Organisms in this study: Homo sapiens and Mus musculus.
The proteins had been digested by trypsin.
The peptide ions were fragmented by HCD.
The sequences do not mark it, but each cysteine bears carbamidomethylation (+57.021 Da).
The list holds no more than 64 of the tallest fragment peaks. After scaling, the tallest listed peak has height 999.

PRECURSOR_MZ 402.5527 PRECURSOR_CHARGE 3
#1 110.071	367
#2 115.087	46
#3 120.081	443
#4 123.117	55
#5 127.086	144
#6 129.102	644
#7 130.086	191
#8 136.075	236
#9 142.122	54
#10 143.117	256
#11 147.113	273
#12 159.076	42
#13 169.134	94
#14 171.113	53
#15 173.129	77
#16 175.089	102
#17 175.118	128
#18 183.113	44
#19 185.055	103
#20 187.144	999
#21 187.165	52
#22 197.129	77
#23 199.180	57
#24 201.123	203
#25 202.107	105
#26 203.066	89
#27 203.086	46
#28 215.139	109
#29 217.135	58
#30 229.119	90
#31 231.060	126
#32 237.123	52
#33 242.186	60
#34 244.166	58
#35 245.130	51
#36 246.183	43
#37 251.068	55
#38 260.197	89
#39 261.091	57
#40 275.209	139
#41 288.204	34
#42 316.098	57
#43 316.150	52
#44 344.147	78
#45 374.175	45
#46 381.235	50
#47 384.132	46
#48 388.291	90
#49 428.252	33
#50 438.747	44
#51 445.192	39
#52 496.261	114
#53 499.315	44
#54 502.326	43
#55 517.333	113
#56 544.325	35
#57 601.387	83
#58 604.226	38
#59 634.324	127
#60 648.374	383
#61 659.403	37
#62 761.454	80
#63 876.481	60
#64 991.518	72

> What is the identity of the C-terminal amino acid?
Lysine, i.e. K.

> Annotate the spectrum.
y1 +K	147.11
y2 +K	275.21
y3 +L	388.29
y4 +E	517.33
y5 +M	648.37
y6 +I	761.45
y6 2+	381.24
y7 +D	876.48
y7 2+	438.75
y8 +D	991.52
y8 2+	496.26
b2 +TI	215.14
b4 +DD	445.19
y1-H2O	129.10
y1-NH3	130.09
b2-H2O	197.13
a2	187.14
internal-IDD	344.15
internal-IME	374.18

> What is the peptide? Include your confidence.
TIDDIMELKK - very high, 99%

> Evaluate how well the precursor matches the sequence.
Error in ppm: -0.9 (calculated m/z 402.5531).

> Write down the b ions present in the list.
b2 and b4.

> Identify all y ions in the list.
y1, y2, y3, y4, y5, y6, y7 and y8.